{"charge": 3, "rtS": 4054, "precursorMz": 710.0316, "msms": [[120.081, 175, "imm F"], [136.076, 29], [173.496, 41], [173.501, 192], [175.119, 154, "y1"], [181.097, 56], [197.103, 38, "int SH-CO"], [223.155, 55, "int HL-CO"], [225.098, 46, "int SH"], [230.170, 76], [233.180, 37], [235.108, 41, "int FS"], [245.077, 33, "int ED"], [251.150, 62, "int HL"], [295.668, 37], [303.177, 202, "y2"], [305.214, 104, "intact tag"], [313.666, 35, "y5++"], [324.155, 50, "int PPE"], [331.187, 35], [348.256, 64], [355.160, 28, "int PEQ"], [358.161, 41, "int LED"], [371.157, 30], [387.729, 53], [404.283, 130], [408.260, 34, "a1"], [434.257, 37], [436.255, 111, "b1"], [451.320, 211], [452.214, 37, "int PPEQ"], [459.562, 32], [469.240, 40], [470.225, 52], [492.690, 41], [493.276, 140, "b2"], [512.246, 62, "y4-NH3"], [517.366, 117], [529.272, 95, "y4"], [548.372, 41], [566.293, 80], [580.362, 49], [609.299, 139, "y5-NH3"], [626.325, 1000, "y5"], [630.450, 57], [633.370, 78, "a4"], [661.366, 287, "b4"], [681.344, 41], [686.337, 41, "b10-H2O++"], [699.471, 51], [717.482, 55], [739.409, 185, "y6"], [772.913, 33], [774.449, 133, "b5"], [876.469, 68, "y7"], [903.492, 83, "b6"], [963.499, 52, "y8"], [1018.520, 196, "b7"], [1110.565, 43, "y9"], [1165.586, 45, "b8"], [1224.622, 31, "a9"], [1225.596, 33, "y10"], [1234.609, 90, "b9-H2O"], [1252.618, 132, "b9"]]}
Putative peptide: [+304.2071]-MGPALEDFSHLPPEQR (0.99)
Calculated mass: 2127.0744 Da; Explained intensity: 71%; Backbone bonds with an ion: 13 of 15; From protein: Formin-binding protein 1-like (Fnbp1l, Q2HWF0); Position in protein: 388-403; Protein's organism: Rattus norvegicus; Measured neutral mass: 2127.073 Da; Order not shown by the fragments: P3-A4, P13-E14

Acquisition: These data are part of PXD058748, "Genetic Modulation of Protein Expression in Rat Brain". The sample derives from Rattus norvegicus. Sample details: material: whole brain. enzyme=trypsin. The instrument in this experiment was Orbitrap Fusion; ions were fragmented by HCD.